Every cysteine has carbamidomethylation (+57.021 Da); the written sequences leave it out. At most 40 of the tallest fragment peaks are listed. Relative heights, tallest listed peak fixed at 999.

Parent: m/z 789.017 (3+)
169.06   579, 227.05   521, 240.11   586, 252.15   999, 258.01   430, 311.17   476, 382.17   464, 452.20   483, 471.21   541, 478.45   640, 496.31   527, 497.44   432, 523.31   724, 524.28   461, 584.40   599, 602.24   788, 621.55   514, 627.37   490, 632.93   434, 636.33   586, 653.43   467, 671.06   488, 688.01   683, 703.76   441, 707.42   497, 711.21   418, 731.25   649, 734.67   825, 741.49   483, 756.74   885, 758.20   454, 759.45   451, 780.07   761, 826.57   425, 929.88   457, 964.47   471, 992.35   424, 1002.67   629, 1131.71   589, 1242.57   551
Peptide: AAAPAPEEEMDECEQALAAEPK(+8)
Posterior probability: 90%
Next best: none
Formula: C91[13C]6H153N23[15N]2O39S2
Calculated mass: 2364.0341 Da
Matched intensity: 31%
Backbone bonds with an ion: 10 of 21
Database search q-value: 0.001
From protein: Elongation factor 1-gamma (EEF1G, P26641)
Protein positions: 254-275
Measured neutral mass: 2364.029 Da
Residues the ladder does not order: A1-P4, P6-D11, E14-Q15, A19-E20, P21-K22
Ion assignments:
252.15	y2
311.17	b4
382.17	b5
452.20	y4
523.31	y5
621.55	b12 2+
627.37	y11 2+
636.33	y6
707.42	y7
756.74	b14-H2O 2+
964.47	y9
992.35	y17 2+

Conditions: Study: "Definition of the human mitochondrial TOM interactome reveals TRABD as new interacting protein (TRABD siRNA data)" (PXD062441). Organism(s): Homo sapiens. Sample conditions: strain: HEK293 Flp-In T-REx; material: whole cell lysate; medium: SILAC DMEM high glucose with 10% dialyzed FBS; time: 72 h after siRNA transfection; silac mix: TRABD siRNA versus non-targeting siRNA. The protease used was trypsin. MS/MS on Orbitrap Ascend, fragmentation by HCD. The fragment scans are low resolution (about ±0.5 m/z).